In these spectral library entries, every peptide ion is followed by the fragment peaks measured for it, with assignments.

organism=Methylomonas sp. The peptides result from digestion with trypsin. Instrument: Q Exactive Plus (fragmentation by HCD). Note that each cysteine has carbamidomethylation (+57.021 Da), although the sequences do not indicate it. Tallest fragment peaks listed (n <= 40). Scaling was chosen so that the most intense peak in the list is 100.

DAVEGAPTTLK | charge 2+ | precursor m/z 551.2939
#1 [110.072, 12]
#2 [120.081, 12]
#3 [129.103, 22] y1-H2O
#4 [130.087, 14] y1-NH3
#5 [141.066, 16]
#6 [143.118, 38] internal AV-CO
#7 [144.102, 13]
#8 [147.113, 27] y1
#9 [159.077, 89] a2
#10 [171.113, 10] internal AV
#11 [175.119, 12]
#12 [181.098, 11] internal PT-H2O
#13 [185.165, 11]
#14 [186.087, 10]
#15 [187.072, 93] b2
#16 [199.108, 14] internal PT
#17 [199.181, 60]
#18 [201.124, 41] internal VE-CO
#19 [227.175, 25]
#20 [229.118, 26] internal VE
#21 [240.134, 13]
#22 [241.118, 40]
#23 [260.197, 16] y2
#24 [264.134, 12]
#25 [282.145, 29] internal AVE-H2O
#26 [286.140, 31] b3
#27 [300.154, 17] internal AVE
#28 [361.245, 23] y3
#29 [395.229, 11]
#30 [521.235, 10]
#31 [559.346, 89] y5
#32 [576.300, 12]
#33 [630.382, 13] y6
#34 [687.404, 100] y7
#35 [689.369, 10]
#36 [798.436, 28] y8-H2O
#37 [816.447, 82] y8
#38 [874.462, 24]
#39 [875.443, 15]
#40 [915.516, 14] y9
Est. probability: 0.99

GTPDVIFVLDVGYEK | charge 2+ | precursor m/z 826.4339
#1 [101.072, 30]
#2 [110.072, 40]
#3 [120.081, 91] F immonium
#4 [129.103, 44] y1-H2O
#5 [133.061, 26]
#6 [136.076, 68] Y immonium
#7 [143.118, 27]
#8 [147.113, 31] y1
#9 [155.071, 44]
#10 [159.092, 38]
#11 [173.129, 20]
#12 [175.119, 65]
#13 [177.102, 20]
#14 [183.150, 21]
#15 [186.087, 30]
#16 [200.139, 21]
#17 [201.123, 22]
#18 [213.087, 100]
#19 [227.103, 22]
#20 [229.118, 19]
#21 [230.114, 29]
#22 [233.132, 28]
#23 [258.109, 22]
#24 [261.127, 30]
#25 [261.159, 21]
#26 [282.145, 31]
#27 [312.156, 69] internal PDV
#28 [360.192, 23]
#29 [425.243, 23] internal PDVI
#30 [426.274, 34]
#31 [496.240, 61] y4
#32 [564.316, 22]
#33 [595.310, 35] y5
#34 [655.419, 27]
#35 [710.337, 26] y6
#36 [740.469, 61]
#37 [823.417, 26] y7
#38 [922.495, 29] y8
#39 [1069.563, 42] y9
#40 [1182.646, 21] y10
Est. probability: 0.99

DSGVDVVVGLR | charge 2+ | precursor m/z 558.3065
#1 [129.103, 22] internal GV-CO
#2 [130.050, 8]
#3 [143.118, 4] internal GL-CO
#4 [157.061, 5]
#5 [157.097, 7] internal GV
#6 [158.092, 6] y1-NH3
#7 [171.113, 3] internal GL
#8 [175.072, 22] a2
#9 [175.119, 20] y1
#10 [185.056, 33] b2-H2O
#11 [187.108, 7] internal VD-CO
#12 [197.056, 5]
#13 [199.144, 3] internal VV
#14 [203.067, 12] b2
#15 [215.103, 10] internal VD
#16 [224.068, 3]
#17 [242.077, 59] b3-H2O
#18 [260.088, 25] b3
#19 [271.177, 3] y2-NH3
#20 [272.125, 10] internal GVD
#21 [313.151, 7]
#22 [314.171, 10] internal VDV
#23 [328.198, 8] y3-NH3
#24 [331.161, 11] a4
#25 [341.146, 3] b4-H2O
#26 [345.225, 19] y3
#27 [359.157, 9] b4
#28 [369.140, 3]
#29 [371.194, 4] internal GVDV
#30 [427.266, 9] y4-NH3
#31 [444.293, 28] y4
#32 [456.173, 5] b5-H2O
#33 [470.263, 4]
#34 [474.183, 5] b5
#35 [543.362, 46] y5
#36 [642.430, 40] y6
#37 [740.437, 3] y7-NH3
#38 [757.457, 100] y7
#39 [856.525, 8] y8
#40 [913.548, 22] y9
Est. probability: 0.99